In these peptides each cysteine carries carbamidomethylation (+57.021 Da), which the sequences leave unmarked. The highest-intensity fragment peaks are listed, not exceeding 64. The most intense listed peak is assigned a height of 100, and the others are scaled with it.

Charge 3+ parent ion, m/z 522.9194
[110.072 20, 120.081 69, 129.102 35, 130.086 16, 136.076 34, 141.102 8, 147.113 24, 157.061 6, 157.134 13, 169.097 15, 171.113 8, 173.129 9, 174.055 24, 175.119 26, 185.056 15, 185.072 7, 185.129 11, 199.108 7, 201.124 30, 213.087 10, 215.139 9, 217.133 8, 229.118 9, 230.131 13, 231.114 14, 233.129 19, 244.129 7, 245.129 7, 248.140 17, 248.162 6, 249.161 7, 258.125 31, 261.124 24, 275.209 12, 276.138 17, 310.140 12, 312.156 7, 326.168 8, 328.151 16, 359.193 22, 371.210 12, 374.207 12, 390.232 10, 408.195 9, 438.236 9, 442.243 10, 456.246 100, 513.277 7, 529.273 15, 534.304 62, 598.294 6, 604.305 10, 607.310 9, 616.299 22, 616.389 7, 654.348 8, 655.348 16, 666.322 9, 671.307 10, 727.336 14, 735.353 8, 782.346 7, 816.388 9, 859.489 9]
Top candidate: FPYLTEAESSGHTK (99%)
Molecular formula: C70H103N17O24
Precursor error: +0.1 ppm
Explained intensity: 31%
Cleavages seen: 8 of 13
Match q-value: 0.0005
Stretches of unproven order: F1-P2, L4-E6, A7-E8, G11-H12
What each peak is: 110.072 is Imm-H | 120.081 is Imm-F | 129.102 is y1-H2O | 130.086 is y1-NH3 | 136.076 is Imm-Y | 147.113 is y1 | 217.133 is a2 | 245.129 is b2 | 248.162 is y2 | 374.207 is PYL internal | 408.195 is b3 | 442.243 is y4 | 529.273 is y5 | 598.294 is y6-H2O | 604.305 is b5-H2O | 616.299 is y6 | 727.336 is y7-H2O | 816.388 is y8

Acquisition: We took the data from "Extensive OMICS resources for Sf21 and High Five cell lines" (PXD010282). Species in the dataset: Spodoptera frugiperda and Trichoplusia ni. Sample details: strain: Sf21; material: cells; extract: tryptic peptides, high pH reversed-phase prefractionated; method: MaxQuant Andromeda peak list, HCD FTMS. Digested with trypsin. Processing: isotope clusters collapsed and converted to charge 1; other peaks left as measured.